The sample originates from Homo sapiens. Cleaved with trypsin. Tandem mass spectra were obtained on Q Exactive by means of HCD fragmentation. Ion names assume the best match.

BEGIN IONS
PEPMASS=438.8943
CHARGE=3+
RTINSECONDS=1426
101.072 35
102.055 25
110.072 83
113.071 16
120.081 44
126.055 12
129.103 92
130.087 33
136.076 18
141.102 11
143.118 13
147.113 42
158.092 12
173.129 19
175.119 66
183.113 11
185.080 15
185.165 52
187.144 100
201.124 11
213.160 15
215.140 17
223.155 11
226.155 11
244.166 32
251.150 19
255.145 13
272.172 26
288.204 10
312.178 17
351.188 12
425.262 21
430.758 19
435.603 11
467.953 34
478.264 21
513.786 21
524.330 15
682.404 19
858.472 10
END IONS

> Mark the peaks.
175.119 is y(1) | 312.178 is y(2) | 425.262 is y(3) | 524.330 is y(4) | 682.404 is y(6) | 215.140 is b(2) | 158.092 is y(1)-NH3 | 187.144 is a(2) | 102.055 is imm(E) | 110.072 is imm(H)

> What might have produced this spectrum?
TLEDSSGTVLHR [0.99]

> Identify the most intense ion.
m/z 187.144 = a(2); the first 2 residues (TL), charge 1+, minus CO.

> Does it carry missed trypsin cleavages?
Count: 0.